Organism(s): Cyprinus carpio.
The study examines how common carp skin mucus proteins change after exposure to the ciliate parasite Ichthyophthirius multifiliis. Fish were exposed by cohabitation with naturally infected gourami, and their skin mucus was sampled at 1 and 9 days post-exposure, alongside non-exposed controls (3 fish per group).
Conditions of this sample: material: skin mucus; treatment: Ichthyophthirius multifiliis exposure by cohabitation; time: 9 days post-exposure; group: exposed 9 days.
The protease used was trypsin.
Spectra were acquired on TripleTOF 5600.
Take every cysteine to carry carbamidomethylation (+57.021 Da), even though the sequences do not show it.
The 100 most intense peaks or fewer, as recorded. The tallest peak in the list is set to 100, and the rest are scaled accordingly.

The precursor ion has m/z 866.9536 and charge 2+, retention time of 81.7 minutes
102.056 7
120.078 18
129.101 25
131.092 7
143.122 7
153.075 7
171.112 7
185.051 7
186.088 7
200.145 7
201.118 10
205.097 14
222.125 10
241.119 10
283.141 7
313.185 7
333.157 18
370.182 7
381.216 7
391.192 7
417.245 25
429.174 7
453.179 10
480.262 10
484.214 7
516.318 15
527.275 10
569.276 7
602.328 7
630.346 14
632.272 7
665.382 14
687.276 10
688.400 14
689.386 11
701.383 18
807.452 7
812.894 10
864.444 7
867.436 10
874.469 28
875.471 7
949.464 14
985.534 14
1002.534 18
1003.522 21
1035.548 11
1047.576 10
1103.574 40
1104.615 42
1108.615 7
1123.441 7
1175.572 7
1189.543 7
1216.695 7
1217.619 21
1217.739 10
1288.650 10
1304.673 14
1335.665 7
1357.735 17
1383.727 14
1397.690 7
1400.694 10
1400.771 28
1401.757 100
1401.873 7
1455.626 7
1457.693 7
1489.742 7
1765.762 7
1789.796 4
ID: FGQPSLTQWTAVLER
Estimated confidence: 99%
Molecular formula: C79H121N21O23
Bond coverage: 8 of 14
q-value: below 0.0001
Neutral mass: 1731.893 Da
Residues the ladder does not order: F1-G2, P4-L6, T10-A11, L13-R15
Identified fragments: 417.245: y3; 516.318: y4; 688.400: y6; 874.469: y7; 1002.534: y8; 1103.574: y9; 1400.771: y12; 205.097: b2; 333.157: b3; 1217.619: b11; 1383.727: y12-NH3; 283.141: internal GQP; 102.056: imm(E); 120.078: imm(F); 875.471: y7 iso1